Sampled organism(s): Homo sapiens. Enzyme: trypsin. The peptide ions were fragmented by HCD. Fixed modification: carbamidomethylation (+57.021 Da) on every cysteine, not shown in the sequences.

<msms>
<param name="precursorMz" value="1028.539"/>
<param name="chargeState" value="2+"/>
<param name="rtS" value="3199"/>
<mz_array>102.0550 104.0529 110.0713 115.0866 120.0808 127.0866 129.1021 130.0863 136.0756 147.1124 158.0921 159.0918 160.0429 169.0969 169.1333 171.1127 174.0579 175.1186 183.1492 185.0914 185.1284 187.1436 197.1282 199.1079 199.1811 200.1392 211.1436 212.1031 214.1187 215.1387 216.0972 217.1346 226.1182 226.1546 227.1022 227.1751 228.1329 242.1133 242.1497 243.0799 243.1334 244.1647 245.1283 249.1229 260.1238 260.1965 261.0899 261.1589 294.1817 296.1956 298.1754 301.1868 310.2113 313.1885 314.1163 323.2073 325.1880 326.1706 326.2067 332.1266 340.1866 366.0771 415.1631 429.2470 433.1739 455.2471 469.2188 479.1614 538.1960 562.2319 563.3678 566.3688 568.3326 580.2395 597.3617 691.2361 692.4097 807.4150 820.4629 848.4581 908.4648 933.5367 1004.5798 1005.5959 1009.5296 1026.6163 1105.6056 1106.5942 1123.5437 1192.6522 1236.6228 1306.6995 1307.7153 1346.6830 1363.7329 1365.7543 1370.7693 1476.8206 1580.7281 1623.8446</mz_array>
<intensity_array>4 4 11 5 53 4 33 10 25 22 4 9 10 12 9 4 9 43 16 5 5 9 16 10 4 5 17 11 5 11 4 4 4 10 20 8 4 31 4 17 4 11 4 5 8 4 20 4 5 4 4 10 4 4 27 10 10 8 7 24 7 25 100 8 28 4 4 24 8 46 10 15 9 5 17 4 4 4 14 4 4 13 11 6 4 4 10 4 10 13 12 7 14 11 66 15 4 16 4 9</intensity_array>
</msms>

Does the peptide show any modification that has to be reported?
Yes, specifically acetylation on the N-terminus.

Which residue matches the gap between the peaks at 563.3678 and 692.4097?
A difference of 129.0419 is observed; it matches glutamate (E), residue mass 129.0426.

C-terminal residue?
R = arginine.

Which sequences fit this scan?
1. (+42.01)-MSATFIGNSTAIQELFKR (good, 90%)

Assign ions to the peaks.
175.1186 y1 +R, 563.3678 y4 +LFK, 692.4097 y5 +E, 820.4629 y6 +Q, 933.5367 y7 +I, 1004.5798 y8 +A, 1192.6522 y10 +ST, 1306.6995 y11 +N, 1363.7329 y12 +G, 1476.8206 y13 +I, 174.0579 b1 +(+42.01)-M, 261.0899 b2 +S, 332.1266 b3 +A, 433.1739 b4 +T, 580.2395 b5 +F, 158.0921 y1-NH3, 1346.6830 y12-NH3, 243.0799 b2-H2O, 314.1163 b3-H2O, 415.1631 b4-H2O, 562.2319 b5-H2O, 171.1127 int IG, 185.1284 int AI, 215.1387 int EL-CO, 242.1133 int SAT-H2O, 242.1497 int IQ, 243.1334 int EL, 249.1229 int TF, 260.1238 int SAT, 261.1589 int FI, 313.1885 int AIQ, 102.0550 imm E, 104.0529 imm M, 120.0808 imm F

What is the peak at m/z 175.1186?
m/z 175.1186 is y1: the last residue (R), charge 1+.

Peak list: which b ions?
b1, b2, b3, b4 and b5.

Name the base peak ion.
The identity of the m/z 415.1631 peak is b4-H2O: the first 4 residues (MSAT), charge 1+ after loss of water.

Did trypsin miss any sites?
1, located after K17.